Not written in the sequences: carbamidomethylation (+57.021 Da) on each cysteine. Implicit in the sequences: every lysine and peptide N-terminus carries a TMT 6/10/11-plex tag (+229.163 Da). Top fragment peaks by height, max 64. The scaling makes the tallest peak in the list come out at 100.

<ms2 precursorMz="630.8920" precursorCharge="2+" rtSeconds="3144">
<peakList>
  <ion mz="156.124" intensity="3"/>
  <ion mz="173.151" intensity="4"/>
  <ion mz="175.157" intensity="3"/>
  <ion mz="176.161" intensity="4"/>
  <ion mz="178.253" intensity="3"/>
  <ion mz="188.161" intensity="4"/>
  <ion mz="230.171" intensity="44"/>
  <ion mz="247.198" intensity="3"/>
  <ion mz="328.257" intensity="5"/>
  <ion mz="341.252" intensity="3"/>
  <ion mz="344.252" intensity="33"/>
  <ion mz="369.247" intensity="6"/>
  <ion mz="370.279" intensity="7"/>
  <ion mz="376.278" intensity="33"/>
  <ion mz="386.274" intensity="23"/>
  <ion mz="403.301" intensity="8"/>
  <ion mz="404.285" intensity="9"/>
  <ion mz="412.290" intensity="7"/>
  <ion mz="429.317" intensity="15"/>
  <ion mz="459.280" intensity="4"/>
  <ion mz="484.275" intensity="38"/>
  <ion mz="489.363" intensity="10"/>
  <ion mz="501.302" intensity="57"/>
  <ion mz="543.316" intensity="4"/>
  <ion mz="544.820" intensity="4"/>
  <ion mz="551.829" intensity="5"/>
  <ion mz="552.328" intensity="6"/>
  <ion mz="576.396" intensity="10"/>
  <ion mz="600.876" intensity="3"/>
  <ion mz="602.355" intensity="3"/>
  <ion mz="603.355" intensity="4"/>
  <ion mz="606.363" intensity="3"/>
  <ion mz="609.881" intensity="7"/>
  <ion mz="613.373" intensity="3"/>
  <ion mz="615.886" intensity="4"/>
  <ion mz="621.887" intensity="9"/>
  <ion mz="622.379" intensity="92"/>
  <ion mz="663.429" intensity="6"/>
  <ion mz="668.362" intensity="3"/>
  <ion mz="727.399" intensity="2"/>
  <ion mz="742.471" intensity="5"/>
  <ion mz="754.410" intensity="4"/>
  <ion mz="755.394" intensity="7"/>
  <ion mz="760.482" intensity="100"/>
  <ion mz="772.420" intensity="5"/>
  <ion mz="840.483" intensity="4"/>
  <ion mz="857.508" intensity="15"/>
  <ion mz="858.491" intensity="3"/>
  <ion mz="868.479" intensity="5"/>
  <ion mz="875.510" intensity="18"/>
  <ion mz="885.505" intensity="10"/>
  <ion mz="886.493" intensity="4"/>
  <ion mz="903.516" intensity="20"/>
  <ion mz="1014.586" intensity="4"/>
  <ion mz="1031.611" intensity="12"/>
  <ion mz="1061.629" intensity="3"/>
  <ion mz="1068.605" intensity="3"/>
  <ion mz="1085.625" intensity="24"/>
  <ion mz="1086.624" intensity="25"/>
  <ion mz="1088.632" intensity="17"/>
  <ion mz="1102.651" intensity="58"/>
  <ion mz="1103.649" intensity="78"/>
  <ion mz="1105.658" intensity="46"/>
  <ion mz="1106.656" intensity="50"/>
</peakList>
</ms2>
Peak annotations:
y1 +K: 376.278
y2 +I: 489.363
y3 +S: 576.396
y4 +S: 663.429
y5 +P: 760.482
y6 +D: 875.510
b1 +R: 386.274
b2 +D: 501.302
b5 +PSS: 772.420
b6 +I: 885.505
y5-H2O: 742.471
y6-NH3: 858.491
b2-NH3: 484.275
b4-NH3: 668.362
b5-H2O: 754.410
b5-NH3: 755.394
b6-NH3: 868.479
a6: 857.508
precursor-H2O++: 621.887
precursor-NH3++: 622.379
whole tag: 230.171
Best candidate: RDPSSIK
P(correct): 99%
PTMs: only the fixed ones; Formula: C49[13C]8H99N13[15N]2O16; Precursor error: +7.2 ppm; Intensity explained: 49%; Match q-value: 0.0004; Protein: Meso-diaminopimelate D-dehydrogenase (Dhaf_0187, B8FZH2); Location: 37-43; Species: Desulfitobacterium hafniense; Observed mass: 1259.769 Da; Order not shown by the fragments: none

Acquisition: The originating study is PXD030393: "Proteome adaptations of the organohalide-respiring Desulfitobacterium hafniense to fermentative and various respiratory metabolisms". The specimen is from Desulfitobacterium hafniense DCB-2. Sample conditions: strain: DCB-2; material: cells; extract: OFF-Gel peptide fraction; fraction: 12. Digestion was done with trypsin. Acquisition: HCD on Orbitrap Fusion Lumos.